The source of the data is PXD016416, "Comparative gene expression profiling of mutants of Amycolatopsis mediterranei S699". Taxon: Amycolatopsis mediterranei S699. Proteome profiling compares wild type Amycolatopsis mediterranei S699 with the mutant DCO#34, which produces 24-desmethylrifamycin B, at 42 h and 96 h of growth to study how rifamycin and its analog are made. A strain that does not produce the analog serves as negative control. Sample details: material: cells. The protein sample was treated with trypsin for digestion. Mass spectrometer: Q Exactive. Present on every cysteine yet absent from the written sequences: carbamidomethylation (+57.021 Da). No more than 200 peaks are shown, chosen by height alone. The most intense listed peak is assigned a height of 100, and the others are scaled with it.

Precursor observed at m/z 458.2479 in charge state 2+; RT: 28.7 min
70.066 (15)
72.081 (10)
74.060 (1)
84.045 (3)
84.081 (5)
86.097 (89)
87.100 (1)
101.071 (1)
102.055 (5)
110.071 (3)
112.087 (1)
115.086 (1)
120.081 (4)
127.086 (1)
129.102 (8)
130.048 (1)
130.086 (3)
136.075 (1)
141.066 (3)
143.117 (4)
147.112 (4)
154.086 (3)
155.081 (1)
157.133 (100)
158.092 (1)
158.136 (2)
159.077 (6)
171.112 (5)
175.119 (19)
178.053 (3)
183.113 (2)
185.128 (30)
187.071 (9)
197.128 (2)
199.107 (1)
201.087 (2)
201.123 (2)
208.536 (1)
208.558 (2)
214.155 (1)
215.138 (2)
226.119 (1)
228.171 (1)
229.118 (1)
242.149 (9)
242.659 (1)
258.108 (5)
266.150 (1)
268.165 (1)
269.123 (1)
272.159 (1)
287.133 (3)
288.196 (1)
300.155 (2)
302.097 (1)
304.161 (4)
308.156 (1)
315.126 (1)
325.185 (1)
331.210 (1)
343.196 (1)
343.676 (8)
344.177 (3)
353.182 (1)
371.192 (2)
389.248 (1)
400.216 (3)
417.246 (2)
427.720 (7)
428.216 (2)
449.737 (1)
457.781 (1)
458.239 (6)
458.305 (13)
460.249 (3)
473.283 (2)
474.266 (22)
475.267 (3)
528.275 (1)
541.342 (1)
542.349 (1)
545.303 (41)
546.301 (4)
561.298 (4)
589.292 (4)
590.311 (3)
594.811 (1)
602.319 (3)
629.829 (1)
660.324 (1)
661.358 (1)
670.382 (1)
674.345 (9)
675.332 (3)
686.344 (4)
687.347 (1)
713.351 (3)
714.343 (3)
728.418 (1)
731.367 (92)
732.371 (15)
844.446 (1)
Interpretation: ALGEAGIER
Match probability: 99%
Close rivals: none close
Formula: C38H66N12O14 | Theoretical neutral mass: 914.4821 Da | Precursor mass error: -1.0 ppm | Explained intensity: 75% | Precursor neutral mass: 914.481 Da
Matched peaks:
imm(E-18) 84.045
imm(L/I) 86.097
imm(L/I) 13C 87.100
imm(E) 102.055
imm(R-17) 112.087
int. LG-28 143.117
a(2) 157.133
y(1)-17 158.092
a(2) 13C 158.136
int. GE-28 159.077
int. LG 171.112
y(1) 175.119
b(2) 185.128
int. GE 187.071
int. EA 201.087
a(3) 214.155
b(3) 242.149
int. GEA 258.108
y(2)-17 287.133
int. LGE 300.155
y(2) 304.161
a(4) 343.196
b(4)-18 353.182
b(4) 371.192
y(3)-17 400.216
y(3) 417.246
p-17(2+) 449.737
y(4) 474.266
y(4) 13C 475.267
y(5)-17 528.275
y(5) 545.303
y(5) 13C 546.301
y(6) 674.345
y(7)-18 713.351
y(7)-17 714.343
y(7) 731.367
y(7) 13C 732.371
y(8) 844.446